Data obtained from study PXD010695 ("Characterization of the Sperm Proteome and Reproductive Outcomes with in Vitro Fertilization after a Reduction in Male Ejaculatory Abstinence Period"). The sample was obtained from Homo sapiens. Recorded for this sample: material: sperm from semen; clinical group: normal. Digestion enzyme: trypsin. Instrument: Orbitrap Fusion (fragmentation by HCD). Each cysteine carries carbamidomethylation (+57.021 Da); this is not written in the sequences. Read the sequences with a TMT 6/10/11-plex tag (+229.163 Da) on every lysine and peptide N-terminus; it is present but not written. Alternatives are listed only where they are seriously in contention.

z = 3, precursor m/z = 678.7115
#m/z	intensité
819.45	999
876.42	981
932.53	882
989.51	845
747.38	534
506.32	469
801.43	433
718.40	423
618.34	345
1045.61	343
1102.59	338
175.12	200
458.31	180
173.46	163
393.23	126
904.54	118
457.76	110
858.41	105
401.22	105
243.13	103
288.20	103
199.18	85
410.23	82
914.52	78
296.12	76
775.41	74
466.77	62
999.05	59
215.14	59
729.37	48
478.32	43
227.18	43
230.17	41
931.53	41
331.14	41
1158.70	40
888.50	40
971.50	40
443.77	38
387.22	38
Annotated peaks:
- y1, 175.12
- y2, 288.20
- y4, 458.31
- y5, 618.34
- y6, 747.38
- y7, 876.42
- y8, 989.51
- y9, 1102.59
- b1, 393.23
- b2, 506.32
- b4, 718.40
- b5, 819.45
- b6, 932.53
- b7, 1045.61
- b8, 1158.70
- y6-H2O, 729.37
- y7-H2O, 858.41
- y8-H2O, 971.50
- b5-H2O, 801.43
- b6-H2O, 914.52
- a2, 478.32
- a6, 904.54
- int. LL-CO, 199.18
- int. TL, 215.14
- int. LL, 227.18
- int. LE, 243.13
- int. CGL, 331.14
- cleaved tag, 230.17
Putative peptide: YLPDTLLLEECGLLR
Assignment confidence: 0.99
Other possibilities: nothing close
Mods: only the fixed ones
Calculated monoisotopic mass: 2033.1070 Da
Mass error: +2.8 ppm
Intensity explained: 90%
Protein: Catechol O-methyltransferase (COMT, P21964)
Position in protein: 197-211